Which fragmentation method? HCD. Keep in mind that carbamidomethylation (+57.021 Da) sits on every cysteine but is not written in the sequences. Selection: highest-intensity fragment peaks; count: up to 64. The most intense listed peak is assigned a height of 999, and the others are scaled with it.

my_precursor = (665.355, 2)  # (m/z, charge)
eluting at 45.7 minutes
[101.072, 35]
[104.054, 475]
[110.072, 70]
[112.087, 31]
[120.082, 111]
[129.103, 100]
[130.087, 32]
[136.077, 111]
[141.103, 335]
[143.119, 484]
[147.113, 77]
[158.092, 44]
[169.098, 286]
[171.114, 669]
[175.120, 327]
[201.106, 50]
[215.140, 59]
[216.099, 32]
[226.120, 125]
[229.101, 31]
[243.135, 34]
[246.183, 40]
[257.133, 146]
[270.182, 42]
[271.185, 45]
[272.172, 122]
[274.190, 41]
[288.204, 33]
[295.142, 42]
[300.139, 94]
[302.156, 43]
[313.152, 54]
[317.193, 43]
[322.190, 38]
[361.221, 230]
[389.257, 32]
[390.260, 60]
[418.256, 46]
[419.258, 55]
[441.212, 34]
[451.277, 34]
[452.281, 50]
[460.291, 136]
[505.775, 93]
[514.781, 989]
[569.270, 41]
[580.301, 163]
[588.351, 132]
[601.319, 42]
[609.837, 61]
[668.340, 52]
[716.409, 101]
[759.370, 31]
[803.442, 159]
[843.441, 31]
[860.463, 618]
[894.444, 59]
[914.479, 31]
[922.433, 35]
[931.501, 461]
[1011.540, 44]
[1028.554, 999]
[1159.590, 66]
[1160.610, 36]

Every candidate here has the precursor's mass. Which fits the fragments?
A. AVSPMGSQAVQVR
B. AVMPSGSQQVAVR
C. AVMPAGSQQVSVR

It is C, AVMPAGSQQVSVR. Matched b and y fragment ions: 5 for A, 9 for B and 15 for C.

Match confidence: 0.99
Ions assigned:
* 175.120 = y1
* 274.190 = y2
* 361.221 = y3
* 460.291 = y4
* 588.351 = y5
* 716.409 = y6
* 803.442 = y7
* 860.463 = y8
* 931.501 = y9
* 1028.554 = y10
* 514.781 = y10^2
* 1159.590 = y11
* 580.301 = y11^2
* 171.114 = b2
* 302.156 = b3
* 158.092 = y1-NH3
* 843.441 = y8-NH3
* 914.479 = y9-NH3
* 505.775 = y10-H2O^2
* 143.119 = a2
* 141.103 = int PA-CO
* 169.098 = int PA
* 201.106 = int MP-CO
* 216.099 = int SQ
* 226.120 = int PAG
* 229.101 = int MP
* 300.139 = int MPA
* 313.152 = int PAGS
* 441.212 = int PAGSQ
* 569.270 = int PAGSQQ
* 101.072 = imm. Q
* 104.054 = imm. M
* 112.087 = imm. R-NH3